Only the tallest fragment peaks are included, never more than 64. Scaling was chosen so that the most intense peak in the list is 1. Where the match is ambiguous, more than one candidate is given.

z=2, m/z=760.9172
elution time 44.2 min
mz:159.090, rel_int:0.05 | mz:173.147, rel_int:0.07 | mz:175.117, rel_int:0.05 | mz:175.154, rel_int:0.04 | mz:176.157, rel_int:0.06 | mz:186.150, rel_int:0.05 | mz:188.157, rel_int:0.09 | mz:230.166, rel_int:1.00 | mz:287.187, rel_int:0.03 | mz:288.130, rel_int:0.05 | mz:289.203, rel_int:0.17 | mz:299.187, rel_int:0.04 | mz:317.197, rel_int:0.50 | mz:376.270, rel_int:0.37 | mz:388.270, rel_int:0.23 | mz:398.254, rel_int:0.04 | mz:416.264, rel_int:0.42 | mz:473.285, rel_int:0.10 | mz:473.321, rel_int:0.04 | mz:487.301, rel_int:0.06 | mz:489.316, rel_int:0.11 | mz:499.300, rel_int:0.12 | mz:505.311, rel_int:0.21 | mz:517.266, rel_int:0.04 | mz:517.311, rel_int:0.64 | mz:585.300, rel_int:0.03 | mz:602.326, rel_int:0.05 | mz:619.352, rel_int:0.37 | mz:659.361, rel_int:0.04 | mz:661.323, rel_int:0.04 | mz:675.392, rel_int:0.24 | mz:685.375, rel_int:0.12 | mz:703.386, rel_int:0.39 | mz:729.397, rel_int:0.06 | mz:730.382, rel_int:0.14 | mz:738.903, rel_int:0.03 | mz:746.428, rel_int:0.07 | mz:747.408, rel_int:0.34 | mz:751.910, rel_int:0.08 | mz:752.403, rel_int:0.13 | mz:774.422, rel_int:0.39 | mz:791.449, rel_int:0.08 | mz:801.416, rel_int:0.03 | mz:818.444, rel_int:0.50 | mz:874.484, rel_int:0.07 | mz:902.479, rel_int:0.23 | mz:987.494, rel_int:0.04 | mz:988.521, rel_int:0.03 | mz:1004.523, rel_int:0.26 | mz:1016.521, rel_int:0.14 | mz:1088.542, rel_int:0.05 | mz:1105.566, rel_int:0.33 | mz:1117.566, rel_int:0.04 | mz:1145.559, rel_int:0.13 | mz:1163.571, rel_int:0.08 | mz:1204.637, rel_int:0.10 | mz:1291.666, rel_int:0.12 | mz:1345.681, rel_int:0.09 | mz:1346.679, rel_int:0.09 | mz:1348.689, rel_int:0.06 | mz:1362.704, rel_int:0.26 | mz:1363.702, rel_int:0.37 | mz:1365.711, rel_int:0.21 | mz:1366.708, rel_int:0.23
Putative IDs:
- [+229.1629]-SVTWAQNEK[+229.1629] | 0.99
Monoisotopic mass: 1519.8400 Da; Precursor mass error: -13.3 ppm; Share of listed intensity explained: 78%; Cleavages seen: 8 of 8; Observed mass: 1519.820 Da
Marked peaks: 159.090 imm. W; 230.166 intact tag; 288.130 int TW; 289.203 a1; 317.197 b1; 376.270 y1; 388.270 a2; 398.254 b2-H2O; 416.264 b2; 487.301 y2-H2O; 489.316 a3; 499.300 b3-H2O; 505.311 y2; 517.311 b3; 602.326 y3-NH3; 619.352 y3; 675.392 a4; 685.375 b4-H2O; 703.386 b4; 729.397 y4-H2O; 730.382 y4-NH3; 746.428 a5; 747.408 y4; 751.910 precursor-H2O++; 752.403 precursor-NH3++; 774.422 b5; 801.416 y5-NH3; 818.444 y5; 874.484 a6; 902.479 b6; 987.494 y6-NH3; 988.521 a7; 1004.523 y6; 1016.521 b7; 1088.542 y7-NH3; 1105.566 y7; 1117.566 a8; 1145.559 b8; 1204.637 y8

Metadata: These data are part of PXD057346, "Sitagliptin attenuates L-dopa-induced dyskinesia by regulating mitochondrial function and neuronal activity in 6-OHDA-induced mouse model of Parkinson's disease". Sample from Mus musculus. The study tests whether sitagliptin, an antidiabetic drug, reduces L-dopa-induced dyskinesia in a mouse model of Parkinson's disease made by unilateral 6-OHDA lesion. Lesioned mice received L-dopa with vehicle or with sitagliptin for 11 days, and striatal proteomes were compared by TMT 11-plex labelling with high-pH fractionation. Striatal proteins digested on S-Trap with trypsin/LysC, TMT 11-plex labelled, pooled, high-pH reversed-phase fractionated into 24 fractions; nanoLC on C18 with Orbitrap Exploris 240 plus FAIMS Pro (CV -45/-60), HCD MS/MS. Conditions of this sample: run type: fraction series; material: striatum; mixed conditions: vehicle + L-dopa and sitagliptin + L-dopa; fraction: fraction 01. Proteins were proteolysed with trypsin. The instrument was Orbitrap Exploris 240, and the fragmentation method was HCD.